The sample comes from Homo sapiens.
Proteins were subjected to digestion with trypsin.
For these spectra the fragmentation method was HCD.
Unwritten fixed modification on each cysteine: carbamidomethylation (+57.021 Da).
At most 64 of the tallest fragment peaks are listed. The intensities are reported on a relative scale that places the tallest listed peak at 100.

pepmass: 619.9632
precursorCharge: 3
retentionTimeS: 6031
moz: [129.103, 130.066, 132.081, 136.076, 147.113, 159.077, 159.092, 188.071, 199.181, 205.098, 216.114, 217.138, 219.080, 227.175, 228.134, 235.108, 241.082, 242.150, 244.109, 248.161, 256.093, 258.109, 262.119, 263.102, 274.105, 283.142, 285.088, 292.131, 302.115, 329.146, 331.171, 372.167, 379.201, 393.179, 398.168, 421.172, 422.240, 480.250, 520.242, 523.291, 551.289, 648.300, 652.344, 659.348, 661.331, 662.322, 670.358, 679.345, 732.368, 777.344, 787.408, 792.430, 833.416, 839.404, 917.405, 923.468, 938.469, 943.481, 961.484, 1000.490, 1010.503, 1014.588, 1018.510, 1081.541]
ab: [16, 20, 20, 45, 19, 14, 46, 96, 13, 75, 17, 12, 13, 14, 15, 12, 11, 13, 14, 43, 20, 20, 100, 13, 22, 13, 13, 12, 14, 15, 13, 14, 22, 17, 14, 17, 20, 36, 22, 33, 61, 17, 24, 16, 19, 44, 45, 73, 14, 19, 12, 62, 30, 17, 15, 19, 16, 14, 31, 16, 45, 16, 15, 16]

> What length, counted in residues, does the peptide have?
It contains 17 residues.

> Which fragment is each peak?
129.10 = y1-H2O | 147.11 = y1 | 159.08 = b2 | 248.16 = y2 | 256.09 = b3-H2O | 274.11 = b3 | 329.15 = internal-QEA | 331.17 = y6-H2O^2 | 379.20 = y3 | 393.18 = a4 | 421.17 = b4 | 480.25 = y4 | 520.24 = b5 | 551.29 = y5 | 648.30 = b6 | 661.33 = y6-H2O | 662.32 = y6-NH3 | 679.35 = y6 | 777.34 = b7 | 792.43 = y7 | 917.41 = b9-H2O | 923.47 = y8 | 1010.50 = y9 | 1081.54 = y10

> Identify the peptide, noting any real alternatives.
ASDFVQEASMLQATMTK
Probability correct: 0.99

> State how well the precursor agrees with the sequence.
The theoretical value, m/z 619.9622, yields a relative error of +1.6 ppm.